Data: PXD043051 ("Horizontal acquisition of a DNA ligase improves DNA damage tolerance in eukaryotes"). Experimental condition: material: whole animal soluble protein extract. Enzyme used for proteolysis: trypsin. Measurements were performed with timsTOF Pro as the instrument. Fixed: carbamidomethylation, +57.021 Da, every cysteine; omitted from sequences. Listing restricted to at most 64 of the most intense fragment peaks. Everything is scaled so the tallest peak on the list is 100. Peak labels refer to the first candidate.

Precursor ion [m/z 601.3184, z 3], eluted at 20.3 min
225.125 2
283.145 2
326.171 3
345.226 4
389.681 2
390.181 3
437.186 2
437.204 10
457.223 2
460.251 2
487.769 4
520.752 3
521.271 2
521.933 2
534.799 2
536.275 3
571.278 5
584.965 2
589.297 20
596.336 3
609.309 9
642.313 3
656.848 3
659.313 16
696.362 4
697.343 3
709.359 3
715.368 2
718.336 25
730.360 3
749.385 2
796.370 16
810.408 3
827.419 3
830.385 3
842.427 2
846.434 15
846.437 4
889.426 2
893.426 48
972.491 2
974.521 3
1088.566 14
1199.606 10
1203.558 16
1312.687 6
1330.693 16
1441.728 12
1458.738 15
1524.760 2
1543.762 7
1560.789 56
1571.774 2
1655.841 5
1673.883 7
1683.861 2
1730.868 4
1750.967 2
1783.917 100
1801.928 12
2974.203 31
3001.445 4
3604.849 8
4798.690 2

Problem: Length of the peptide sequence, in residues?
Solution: 15 amino acid residues.

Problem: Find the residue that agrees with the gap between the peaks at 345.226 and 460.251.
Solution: The spacing comes out at 115.025. That corresponds to aspartate (D), residue mass 115.027.

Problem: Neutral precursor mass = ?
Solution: Evaluating 3 × (m/z − 1.00728) gives 1800.933 Da.

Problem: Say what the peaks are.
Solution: y3 +VAR = 345.226; y4 +D = 460.251; y5 +E = 589.297; y6 +E = 718.336; y7 +K = 846.434; y8 +K = 974.521; y8++ = 487.769; y9 +N = 1088.566; y10++ +E = 609.309; y11 +L = 1330.693; y12++ +E = 730.360; y13 +T = 1560.789; y14 +L = 1673.883; y5-H2O = 571.278; y9-NH3++ = 536.275; y10-H2O = 1199.606; y11-H2O = 1312.687; y11-H2O++ = 656.848; y12-H2O = 1441.728; y13-NH3 = 1543.762; y14-H2O = 1655.841; b2-NH3 = 225.125; b3-NH3 = 326.171; b6-H2O = 696.362; b6-NH3 = 697.343; b7-H2O = 810.408; precursor = 1801.928

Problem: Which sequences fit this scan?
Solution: QLTELENKKEEDVAR, 0.99

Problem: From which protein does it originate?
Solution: Uncharacterized protein (EDS130_LOCUS3207, A0A813QJQ3, Adineta ricciae), residues 801 to 815 (not unique: other genes encoding it, 3).

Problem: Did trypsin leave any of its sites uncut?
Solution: The chain stayed uncut after K8 and K9, which makes 2.

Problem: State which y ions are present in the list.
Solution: y3, y4, y5, y6, y7, y8, y9, y10, y11, y12, y13 and y14.

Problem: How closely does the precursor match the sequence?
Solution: The calculated m/z equals 601.3145; accordingly, the error equals +6.4 ppm.